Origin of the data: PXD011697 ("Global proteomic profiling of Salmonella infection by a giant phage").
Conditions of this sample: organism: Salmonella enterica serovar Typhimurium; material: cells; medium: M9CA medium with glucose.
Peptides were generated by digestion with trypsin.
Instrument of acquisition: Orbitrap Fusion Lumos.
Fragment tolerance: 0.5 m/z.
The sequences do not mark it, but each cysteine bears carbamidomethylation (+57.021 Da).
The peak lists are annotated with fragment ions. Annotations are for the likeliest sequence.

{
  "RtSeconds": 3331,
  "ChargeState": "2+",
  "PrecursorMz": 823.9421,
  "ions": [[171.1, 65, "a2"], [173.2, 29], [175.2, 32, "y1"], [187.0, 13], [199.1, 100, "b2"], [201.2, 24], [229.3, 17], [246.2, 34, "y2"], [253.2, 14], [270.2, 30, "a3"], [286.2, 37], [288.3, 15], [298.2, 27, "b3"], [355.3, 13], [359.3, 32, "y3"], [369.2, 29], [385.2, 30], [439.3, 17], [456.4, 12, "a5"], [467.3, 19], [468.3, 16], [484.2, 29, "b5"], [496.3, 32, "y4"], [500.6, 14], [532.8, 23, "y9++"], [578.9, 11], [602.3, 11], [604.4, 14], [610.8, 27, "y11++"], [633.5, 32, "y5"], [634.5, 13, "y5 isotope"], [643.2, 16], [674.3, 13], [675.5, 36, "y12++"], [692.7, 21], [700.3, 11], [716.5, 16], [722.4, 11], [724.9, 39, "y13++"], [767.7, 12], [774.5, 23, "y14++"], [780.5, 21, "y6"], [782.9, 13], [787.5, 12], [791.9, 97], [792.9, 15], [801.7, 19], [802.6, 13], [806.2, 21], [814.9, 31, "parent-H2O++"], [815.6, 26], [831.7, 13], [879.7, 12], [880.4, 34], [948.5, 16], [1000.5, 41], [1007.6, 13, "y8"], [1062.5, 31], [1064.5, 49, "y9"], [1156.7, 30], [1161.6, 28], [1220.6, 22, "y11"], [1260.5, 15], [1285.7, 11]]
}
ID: VVVEGVGNLM(+15.99)HHIAR
Est. probability: 99%
Modified residues: oxidation on M10 | Chemical formula: C71H119N23O20S | Matched intensity: 45% | Bond coverage: 13 of 14 | Precursor neutral mass: 1645.870 Da